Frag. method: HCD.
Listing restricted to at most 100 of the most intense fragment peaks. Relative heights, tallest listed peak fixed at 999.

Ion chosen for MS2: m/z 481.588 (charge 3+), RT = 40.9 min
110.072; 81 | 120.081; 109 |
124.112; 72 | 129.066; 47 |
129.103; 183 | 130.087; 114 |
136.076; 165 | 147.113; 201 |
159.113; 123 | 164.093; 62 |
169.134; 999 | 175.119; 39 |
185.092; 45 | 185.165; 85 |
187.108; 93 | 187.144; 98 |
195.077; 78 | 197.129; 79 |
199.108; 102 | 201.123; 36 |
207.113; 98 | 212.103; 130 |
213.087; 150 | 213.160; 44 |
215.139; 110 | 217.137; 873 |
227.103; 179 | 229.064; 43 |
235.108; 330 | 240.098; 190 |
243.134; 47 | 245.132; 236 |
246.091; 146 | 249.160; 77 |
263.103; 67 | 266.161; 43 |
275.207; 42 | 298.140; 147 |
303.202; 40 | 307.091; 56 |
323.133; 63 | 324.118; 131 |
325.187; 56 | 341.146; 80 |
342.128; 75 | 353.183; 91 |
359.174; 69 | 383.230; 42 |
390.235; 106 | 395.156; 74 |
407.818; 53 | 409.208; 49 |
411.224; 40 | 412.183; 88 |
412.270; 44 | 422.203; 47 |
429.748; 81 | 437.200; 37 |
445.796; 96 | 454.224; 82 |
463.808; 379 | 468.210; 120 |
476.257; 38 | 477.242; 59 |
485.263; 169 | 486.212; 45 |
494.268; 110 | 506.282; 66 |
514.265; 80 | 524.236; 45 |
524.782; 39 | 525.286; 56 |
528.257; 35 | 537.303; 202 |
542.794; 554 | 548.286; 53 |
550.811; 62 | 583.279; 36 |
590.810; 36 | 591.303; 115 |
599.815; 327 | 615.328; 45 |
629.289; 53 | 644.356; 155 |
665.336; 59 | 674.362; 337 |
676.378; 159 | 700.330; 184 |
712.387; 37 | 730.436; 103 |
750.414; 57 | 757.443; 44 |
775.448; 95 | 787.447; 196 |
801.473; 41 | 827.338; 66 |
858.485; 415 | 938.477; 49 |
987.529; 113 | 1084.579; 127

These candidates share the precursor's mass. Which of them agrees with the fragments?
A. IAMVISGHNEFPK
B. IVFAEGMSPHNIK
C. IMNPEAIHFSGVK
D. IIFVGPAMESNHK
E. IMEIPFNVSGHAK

C (IMNPEAIHFSGVK). Count of matched b and y ions: 2 for A, 3 for B, 16 for C, 2 for D and 5 for E.

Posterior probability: 0.99
Fragment ions: Imm-H = 110.072, Imm-F = 120.081, y1-H2O = 129.103, y1-NH3 = 130.087, y1 = 147.113, y4-NH3(2+) = 187.108, a2 = 217.137, b2 = 245.132, internal-PEA = 298.140, y3 = 303.202, internal-NPE-H2O = 323.133, internal-NPE = 341.146, b3 = 359.174, y4 = 390.235, internal-PEAI = 411.224, internal-NPEA = 412.183, y8(2+) = 429.748, y9-H2O(2+) = 485.263, y9(2+) = 494.268, y5 = 537.303, y10(2+) = 542.794, internal-PEAIH = 548.286, y11-H2O(2+) = 590.810, y11-NH3(2+) = 591.303, y11(2+) = 599.815, y12(2+) = 665.336, y6 = 674.362, y7 = 787.447, y8 = 858.485, y9 = 987.529, y10 = 1084.579